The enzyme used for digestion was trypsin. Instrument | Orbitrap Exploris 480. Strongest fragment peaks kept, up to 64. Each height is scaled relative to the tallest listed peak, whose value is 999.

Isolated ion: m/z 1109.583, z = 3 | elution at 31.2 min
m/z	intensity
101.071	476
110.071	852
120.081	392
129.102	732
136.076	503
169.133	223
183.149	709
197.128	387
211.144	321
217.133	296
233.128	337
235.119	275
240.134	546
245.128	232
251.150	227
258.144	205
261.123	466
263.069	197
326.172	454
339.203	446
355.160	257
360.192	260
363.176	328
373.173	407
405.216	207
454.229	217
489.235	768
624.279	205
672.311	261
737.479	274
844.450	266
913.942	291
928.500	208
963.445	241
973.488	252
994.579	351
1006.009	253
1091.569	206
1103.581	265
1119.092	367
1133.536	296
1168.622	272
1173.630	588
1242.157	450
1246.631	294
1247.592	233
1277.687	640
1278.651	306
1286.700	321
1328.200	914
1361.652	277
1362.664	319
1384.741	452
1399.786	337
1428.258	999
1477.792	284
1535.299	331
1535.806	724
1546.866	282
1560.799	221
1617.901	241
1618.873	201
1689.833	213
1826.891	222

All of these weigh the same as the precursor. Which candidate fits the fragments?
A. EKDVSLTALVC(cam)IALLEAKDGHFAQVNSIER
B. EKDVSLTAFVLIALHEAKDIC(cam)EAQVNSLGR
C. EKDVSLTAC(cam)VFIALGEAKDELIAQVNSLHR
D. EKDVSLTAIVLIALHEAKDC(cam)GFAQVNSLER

Best fit: B
Matched b and y ions: 10 for A, 21 for B, 10 for C and 10 for D.

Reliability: 99%
Labelled peaks:
973.488	y(9)
1133.536	y(10) +C(cam)
1246.631	y(11) +I
1361.652	y(12) +D
1560.799	y(14) +AK
1689.833	y(15) +E
1826.891	y(16) +H
913.942	y(16)(2+)
1006.009	y(18)(2+) +AL
1119.092	y(20)(2+) +LI
1168.622	y(21)(2+) +V
1328.200	y(24)(2+) +TAF
1384.741	y(25)(2+) +L
1428.258	y(26)(2+) +S
1477.792	y(27)(2+) +V
1535.299	y(28)(2+) +D
258.144	b(2) +EK
373.173	b(3) +D
844.450	b(8)
1242.157	b(22)(2+)
1277.687	b(23)(2+) +A
672.311	y(12)-H2O(2+)
240.134	b(2)-H2O
355.160	b(3)-H2O
454.229	b(4)-H2O
1103.581	prec-H2O(3+)
251.150	int. LH
101.071	imm(Q)
110.071	imm(H)
120.081	imm(F)
1362.664	y(12) isotope
1535.806	y(28)(2+) isotope